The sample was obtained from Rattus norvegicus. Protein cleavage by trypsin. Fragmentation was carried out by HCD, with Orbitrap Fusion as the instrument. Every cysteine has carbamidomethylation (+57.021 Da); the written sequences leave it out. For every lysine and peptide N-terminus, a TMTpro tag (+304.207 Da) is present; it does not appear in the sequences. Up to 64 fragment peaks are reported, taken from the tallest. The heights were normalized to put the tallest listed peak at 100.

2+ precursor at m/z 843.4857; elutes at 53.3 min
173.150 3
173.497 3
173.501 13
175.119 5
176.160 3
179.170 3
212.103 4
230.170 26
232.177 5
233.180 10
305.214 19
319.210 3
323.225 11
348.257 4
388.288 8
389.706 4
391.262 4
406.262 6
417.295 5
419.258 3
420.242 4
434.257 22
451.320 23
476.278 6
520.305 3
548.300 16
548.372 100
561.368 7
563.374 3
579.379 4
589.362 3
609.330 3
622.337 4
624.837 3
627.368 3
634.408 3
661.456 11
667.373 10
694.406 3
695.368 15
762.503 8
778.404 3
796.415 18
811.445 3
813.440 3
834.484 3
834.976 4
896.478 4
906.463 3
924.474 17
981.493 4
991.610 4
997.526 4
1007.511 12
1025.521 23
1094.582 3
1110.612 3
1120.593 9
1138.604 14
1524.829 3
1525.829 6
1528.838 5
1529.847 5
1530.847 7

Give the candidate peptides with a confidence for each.
ENFTQTLPK
Estimated confidence: high

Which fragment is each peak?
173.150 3 none
173.497 3 none
173.501 13 none
175.119 5 none
176.160 3 none
179.170 3 none
212.103 4 none
230.170 26 none
232.177 5 none
233.180 10 none
305.214 19 tag ion
319.210 3 none
323.225 11 none
348.257 4 none
388.288 8 none
389.706 4 none
391.262 4 none
406.262 6 a1
417.295 5 none
419.258 3 none
420.242 4 none
434.257 22 b1
451.320 23 y1
476.278 6 none
520.305 3 a2
548.300 16 b2
548.372 100 y2
561.368 7 none
563.374 3 none
579.379 4 none
589.362 3 none
609.330 3 none
622.337 4 none
624.837 3 none
627.368 3 none
634.408 3 none
661.456 11 y3
667.373 10 a3
694.406 3 none
695.368 15 b3
762.503 8 y4
778.404 3 b4-H2O
796.415 18 b4
811.445 3 none
813.440 3 none
834.484 3 precursor-H2O^2
834.976 4 precursor-NH3^2
896.478 4 a5
906.463 3 b5-H2O
924.474 17 b5
981.493 4 none
991.610 4 y6
997.526 4 a6
1007.511 12 b6-H2O
1025.521 23 b6
1094.582 3 none
1110.612 3 a7
1120.593 9 b7-H2O
1138.604 14 b7
1524.829 3 none
1525.829 6 none
1528.838 5 none
1529.847 5 none
1530.847 7 none